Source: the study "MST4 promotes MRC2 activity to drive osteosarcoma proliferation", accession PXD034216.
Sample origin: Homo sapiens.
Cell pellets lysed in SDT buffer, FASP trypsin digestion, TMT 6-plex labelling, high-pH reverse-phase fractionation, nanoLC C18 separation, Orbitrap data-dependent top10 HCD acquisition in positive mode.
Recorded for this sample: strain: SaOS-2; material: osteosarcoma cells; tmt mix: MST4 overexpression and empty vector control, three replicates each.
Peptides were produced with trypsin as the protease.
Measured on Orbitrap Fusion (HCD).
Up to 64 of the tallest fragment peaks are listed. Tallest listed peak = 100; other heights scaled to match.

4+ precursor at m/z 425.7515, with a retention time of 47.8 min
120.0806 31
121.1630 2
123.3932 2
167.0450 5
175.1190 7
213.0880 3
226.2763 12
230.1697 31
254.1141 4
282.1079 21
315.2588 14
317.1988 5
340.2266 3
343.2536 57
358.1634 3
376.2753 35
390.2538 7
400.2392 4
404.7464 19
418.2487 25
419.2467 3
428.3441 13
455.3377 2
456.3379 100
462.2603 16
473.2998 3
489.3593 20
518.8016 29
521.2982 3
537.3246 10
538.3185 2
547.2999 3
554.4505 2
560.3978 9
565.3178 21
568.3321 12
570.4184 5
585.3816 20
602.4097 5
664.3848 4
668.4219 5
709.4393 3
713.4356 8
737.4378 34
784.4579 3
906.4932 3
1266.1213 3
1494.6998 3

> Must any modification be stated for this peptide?
Yes, the peptide is modified: a TMT 6/10/11-plex tag on the N-terminus and a TMT 6/10/11-plex tag on K9.

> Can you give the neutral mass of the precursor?
That works out to 1698.977 Da: (m/z − 1.00728) × 4.

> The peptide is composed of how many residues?
Its length is 10 residues.

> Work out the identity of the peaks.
{"F immonium": 120.0806, "y1": 175.1190, "intact tag": 230.1697, "b1": 317.1988, "y3^2": 340.2266, "a2": 390.2538, "b2-H2O": 400.2392, "y4^2": 404.7464, "b2": 418.2487, "y5^2": 462.2603, "y6^2": 518.8016, "a3": 537.3246, "b3-H2O": 547.2999, "b3": 565.3178, "y7^2": 568.3321, "b4": 664.3848, "y5-NH3": 906.4932}

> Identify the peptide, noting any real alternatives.
[TMT6plex]-STFVLDEFK[TMT6plex]R (confidence 0.99)